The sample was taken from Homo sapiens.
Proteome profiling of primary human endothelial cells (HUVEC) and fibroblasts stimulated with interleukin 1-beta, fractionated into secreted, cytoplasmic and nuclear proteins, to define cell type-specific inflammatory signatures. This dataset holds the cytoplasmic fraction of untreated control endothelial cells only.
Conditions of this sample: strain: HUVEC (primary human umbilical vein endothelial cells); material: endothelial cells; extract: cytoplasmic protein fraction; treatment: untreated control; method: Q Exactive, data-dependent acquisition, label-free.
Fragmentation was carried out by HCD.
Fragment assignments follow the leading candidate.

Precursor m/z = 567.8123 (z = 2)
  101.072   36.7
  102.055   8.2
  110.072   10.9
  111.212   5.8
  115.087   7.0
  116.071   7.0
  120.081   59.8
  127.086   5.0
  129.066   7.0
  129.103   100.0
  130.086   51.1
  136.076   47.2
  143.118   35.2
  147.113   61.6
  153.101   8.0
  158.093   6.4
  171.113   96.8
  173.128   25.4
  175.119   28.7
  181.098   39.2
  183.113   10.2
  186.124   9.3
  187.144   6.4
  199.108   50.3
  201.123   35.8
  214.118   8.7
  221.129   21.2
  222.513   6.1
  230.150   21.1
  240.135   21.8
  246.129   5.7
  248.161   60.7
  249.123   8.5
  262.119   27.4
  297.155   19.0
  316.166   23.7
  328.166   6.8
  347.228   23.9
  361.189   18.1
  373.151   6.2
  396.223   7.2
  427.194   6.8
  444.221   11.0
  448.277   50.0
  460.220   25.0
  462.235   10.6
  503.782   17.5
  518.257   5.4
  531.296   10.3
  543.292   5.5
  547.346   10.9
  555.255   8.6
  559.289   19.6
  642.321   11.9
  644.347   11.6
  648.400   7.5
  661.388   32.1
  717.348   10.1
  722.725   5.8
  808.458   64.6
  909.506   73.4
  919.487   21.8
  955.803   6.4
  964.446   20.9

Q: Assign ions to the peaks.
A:
- 147.113: y1 +K
- 248.161: y2 +T
- 347.228: y3 +V
- 448.277: y4 +T
- 547.346: y5 +V
- 661.388: y6 +N
- 808.458: y7 +F
- 909.506: y8 +T
- 503.782: y9++ +P
- 129.066: b2 +GA
- 129.103: y1-H2O
- 130.086: y1-NH3
- 230.150: y2-H2O
- 396.223: y7-NH3++
- 101.072: a2
- 171.113: int(PT-CO)
- 173.128: int(VT-CO)
- 181.098: int(PT-H2O)
- 183.113: int(VT-H2O)
- 186.124: int(NV-CO)
- 199.108: int(PT)
- 201.123: int(VT)
- 214.118: int(NV)
- 221.129: int(TF-CO)
- 249.123: int(TF)
- 262.119: int(FN)
- 361.189: int(FNV)
- 460.220: int(PTFN)
- 462.235: int(TFNV)
- 559.289: int(PTFNV)
- 120.081: F immonium

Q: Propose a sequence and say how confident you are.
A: GAPTFNVTVTK
Match confidence: 0.99

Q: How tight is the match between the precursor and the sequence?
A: The calculated m/z comes out at 567.8113, for an error of +1.7 ppm.